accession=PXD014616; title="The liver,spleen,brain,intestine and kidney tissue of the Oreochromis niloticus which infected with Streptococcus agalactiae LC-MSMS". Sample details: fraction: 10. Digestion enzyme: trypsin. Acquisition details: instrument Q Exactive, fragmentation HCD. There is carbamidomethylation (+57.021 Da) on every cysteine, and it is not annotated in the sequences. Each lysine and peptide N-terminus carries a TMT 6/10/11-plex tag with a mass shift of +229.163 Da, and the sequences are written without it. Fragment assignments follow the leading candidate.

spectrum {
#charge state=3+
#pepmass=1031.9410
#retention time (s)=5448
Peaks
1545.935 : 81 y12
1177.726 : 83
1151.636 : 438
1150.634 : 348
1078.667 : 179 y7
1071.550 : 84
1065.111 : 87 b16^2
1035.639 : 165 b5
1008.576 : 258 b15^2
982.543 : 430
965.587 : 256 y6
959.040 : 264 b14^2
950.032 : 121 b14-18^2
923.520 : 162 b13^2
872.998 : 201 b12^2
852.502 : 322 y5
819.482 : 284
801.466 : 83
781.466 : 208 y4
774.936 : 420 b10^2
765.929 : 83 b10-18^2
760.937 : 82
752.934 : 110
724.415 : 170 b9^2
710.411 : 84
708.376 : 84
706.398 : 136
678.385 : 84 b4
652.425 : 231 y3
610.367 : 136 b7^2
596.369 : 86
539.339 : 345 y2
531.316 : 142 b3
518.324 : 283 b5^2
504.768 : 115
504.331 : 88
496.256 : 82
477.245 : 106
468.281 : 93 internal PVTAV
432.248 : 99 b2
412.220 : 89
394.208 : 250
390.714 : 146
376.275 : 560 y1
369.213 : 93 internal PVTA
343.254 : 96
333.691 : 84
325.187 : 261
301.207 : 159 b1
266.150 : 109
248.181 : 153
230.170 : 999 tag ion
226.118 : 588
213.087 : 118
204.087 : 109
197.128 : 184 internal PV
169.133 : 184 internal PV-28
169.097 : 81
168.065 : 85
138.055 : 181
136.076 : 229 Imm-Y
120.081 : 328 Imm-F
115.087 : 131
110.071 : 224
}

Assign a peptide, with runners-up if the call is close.
AMVFKPSPMTPVTAVILAEIYK - firm

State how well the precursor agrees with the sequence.
Calculated m/z: 1031.9403; error: +0.7 ppm.

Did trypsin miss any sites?
No missed sites.

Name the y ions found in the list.
y1, y2, y3, y4, y5, y6, y7 and y12.

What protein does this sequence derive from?
Aldehyde dehydrogenase 9 family, member A1a, tandem duplicate 2 (ALDH9A1, A0A669D9C5), residues 187 to 208.